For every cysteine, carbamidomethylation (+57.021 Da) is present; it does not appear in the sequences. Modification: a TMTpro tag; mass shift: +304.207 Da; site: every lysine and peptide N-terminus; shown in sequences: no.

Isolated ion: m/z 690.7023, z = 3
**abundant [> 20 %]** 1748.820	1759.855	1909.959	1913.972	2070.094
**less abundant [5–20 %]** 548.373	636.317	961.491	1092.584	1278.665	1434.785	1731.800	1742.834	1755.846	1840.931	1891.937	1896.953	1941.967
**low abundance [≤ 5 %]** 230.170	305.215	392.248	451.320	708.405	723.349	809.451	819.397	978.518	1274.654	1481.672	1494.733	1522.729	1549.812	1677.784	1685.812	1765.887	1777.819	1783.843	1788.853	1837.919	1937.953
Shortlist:
* SEDSVRPWTCPK, 0.90
Elemental formula: C78[13C]14H146N20[15N]4O27S
Share of listed intensity explained: 31%
Neutral mass: 2069.085 Da
Order not fixed by the main ion series: V5-R6, P7-W8
Peak identities: 305.215 = cleaved tag | 392.248 = b_1 | 451.320 = y_1 | 548.373 = y_2 | 636.317 = b_3 | 708.405 = y_3 | 723.349 = b_4 | 809.451 = y_4 | 961.491 = b_6-NH3 | 978.518 = b_6 | 1092.584 = y_6 | 1434.785 = y_9 | 1494.733 = a_10 | 1522.729 = b_10 | 1549.812 = y_10 | 2070.094 = parent

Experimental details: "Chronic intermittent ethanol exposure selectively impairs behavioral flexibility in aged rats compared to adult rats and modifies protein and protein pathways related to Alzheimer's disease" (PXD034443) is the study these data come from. The analysed material came from Rattus norvegicus. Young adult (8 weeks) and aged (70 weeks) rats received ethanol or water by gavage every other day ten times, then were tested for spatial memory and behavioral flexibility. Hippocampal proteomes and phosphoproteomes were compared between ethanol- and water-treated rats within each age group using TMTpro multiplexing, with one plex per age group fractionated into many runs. Sample conditions: material: hippocampus; time: young adult (8 weeks old at start); tmt mix: ethanol gavage and water gavage rats; fraction: 3. The digest was prepared with trypsin. MS instrument: Q Exactive HF.